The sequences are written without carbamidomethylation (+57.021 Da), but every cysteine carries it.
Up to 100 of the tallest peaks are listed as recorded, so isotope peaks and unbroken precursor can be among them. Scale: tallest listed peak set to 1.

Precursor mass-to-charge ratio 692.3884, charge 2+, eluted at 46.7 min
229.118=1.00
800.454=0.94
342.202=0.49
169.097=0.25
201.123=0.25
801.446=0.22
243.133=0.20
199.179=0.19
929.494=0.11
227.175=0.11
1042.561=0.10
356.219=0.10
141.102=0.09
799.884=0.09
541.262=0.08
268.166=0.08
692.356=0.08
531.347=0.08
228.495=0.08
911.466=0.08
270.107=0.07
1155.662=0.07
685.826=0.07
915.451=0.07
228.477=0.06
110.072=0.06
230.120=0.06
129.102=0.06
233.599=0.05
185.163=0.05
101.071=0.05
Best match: VEILEPGDTGLIK
Probability: 90%
Alternative assignments: -
Modified residues: none
Theoretical neutral mass: 1382.7657 Da
Precursor mass error: -2.5 ppm
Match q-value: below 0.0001
Organism: Caulobacter vibrioides
Precursor neutral mass: 1382.762 Da
Order not fixed by the main ion series: V1-E2, P6-D8, T9-K13
Fragment ions: 129.102 = y1-H2O; 199.179 = internal IL-CO; 201.123 = a2; 227.175 = internal IL; 229.118 = b2; 230.120 = b2+i; 243.133 = internal EI; 270.107 = internal PGD; 342.202 = b3; 356.219 = internal EIL; 531.347 = y5; 541.262 = internal PGDTGL; 800.454 = y8; 929.494 = y9; 1155.662 = y11

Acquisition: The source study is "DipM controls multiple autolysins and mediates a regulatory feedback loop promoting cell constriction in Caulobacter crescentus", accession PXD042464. Sample source (organism): Caulobacter vibrioides. Formaldehyde-crosslinked cells grown in M2G with xylose were lysed (French press, Triton X-100), anti-FLAG magnetic bead pull-down, on-bead trypsin digestion, C18 cleanup, LC-MS/MS on Q Exactive Plus. Experimental condition: strain: NA1000 derivative; material: cells; extract: anti-FLAG co-immunoprecipitation after formaldehyde crosslinking. Proteolytic enzyme: trypsin. Data were collected with HCD fragmentation on Q Exactive Plus.